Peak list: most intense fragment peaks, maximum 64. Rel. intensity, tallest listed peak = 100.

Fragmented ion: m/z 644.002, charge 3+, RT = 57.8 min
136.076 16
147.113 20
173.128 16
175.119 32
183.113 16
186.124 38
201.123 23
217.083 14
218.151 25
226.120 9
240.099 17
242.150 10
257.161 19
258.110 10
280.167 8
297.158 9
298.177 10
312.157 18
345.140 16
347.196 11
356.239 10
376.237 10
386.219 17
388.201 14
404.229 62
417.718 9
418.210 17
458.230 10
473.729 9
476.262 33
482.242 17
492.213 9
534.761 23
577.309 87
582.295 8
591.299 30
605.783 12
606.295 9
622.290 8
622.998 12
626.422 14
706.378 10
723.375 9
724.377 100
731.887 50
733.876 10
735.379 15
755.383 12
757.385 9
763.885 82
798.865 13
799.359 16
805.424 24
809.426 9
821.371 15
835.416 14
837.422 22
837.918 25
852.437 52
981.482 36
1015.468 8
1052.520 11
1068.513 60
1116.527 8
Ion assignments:
y1: 147.11
y2: 218.15
y8: 1015.47
y9: 1116.53
y13²⁺: 763.89
y14²⁺: 837.42
b3: 257.16
b4: 404.23
b13²⁺: 733.88
y2-NH3: 201.12
y7-CH4SO: 757.39
y9-CH4SO: 1052.52
y10-H2O²⁺: 606.30
y13-CH4SO²⁺: 731.89
y13-NH3²⁺: 755.38
y14-CH4SO²⁺: 805.42
b4-H2O: 386.22
a4: 376.24
internal-PSL-H2O: 280.17
internal-PSL: 298.18
y14²⁺ isotope: 837.92
Matches: {"AGKFPSLLTH[Carbamidomethyl]NENM[Oxidation]VAK": "70%"}
Measured neutral mass: 1928.984 Da

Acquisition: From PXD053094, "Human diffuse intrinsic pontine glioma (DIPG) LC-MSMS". Origin (species): Homo sapiens. Sample details: material: anti-Flag immunoprecipitate from whole-cell lysate; extract: Flag affinity pull-down, SDS-PAGE gel bands. The digest was prepared with trypsin. Spectra were recorded on Q Exactive HF using HCD fragmentation.